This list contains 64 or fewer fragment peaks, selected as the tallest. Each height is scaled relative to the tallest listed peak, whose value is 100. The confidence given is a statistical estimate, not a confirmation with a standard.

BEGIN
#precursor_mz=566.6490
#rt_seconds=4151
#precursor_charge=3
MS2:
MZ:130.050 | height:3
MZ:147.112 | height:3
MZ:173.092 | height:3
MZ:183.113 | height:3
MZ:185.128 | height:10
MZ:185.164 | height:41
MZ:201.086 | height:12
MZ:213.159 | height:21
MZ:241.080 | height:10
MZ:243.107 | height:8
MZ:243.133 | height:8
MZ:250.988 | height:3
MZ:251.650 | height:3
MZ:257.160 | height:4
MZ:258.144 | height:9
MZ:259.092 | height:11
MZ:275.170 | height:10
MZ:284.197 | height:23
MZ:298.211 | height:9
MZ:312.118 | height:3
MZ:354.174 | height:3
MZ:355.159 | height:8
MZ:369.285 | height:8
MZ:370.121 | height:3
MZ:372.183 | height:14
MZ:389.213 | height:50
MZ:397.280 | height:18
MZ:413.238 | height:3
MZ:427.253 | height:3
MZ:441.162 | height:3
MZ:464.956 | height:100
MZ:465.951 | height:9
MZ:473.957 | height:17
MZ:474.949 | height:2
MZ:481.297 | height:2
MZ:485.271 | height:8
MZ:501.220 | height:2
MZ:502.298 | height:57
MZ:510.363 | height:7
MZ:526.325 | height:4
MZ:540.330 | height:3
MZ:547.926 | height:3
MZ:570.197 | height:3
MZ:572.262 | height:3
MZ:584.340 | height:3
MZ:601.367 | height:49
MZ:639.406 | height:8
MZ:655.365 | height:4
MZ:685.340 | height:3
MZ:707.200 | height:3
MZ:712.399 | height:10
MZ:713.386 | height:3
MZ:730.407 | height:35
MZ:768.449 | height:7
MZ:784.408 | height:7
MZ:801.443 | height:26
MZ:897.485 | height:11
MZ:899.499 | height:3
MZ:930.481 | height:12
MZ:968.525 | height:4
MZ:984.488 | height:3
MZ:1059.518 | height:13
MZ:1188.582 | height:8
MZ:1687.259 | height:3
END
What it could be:
1. LVALLEEEAEVINQK - 99%
Modified residues: none
Precursor mass error: +0.3 ppm
Explained intensity: 74%
Bond coverage: 13 of 14
Protein: Bcl-2-like protein 12 (BCL2L12, Q9HB09)
Observed mass: 1696.925 Da
Matched peaks:
147.112  y1
275.170  y2
389.213  y3
502.298  y4
251.650  y4^2
601.367  y5
730.407  y6
801.443  y7
930.481  y8
1059.518  y9
1188.582  y10
213.159  b2
284.197  b3
397.280  b4
510.363  b5
639.406  b6
768.449  b7
897.485  b8
968.525  b9
257.160  y2-18
258.144  y2-17
372.183  y3-17
485.271  y4-17
584.340  y5-17
712.399  y6-18
713.386  y6-17
784.408  y7-17
185.164  a2
369.285  a4
173.092  EA-28 internal
185.128  AL internal
201.086  EA internal
241.080  EE-18 internal
243.107  NQ internal
243.133  LE internal
259.092  EE internal
298.211  ALL internal
413.238  AEVI internal
427.253  ALLE internal
501.220  LEEE internal

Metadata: Organism: Homo sapiens. The proteins had been digested by trypsin. For these spectra the fragmentation method was HCD.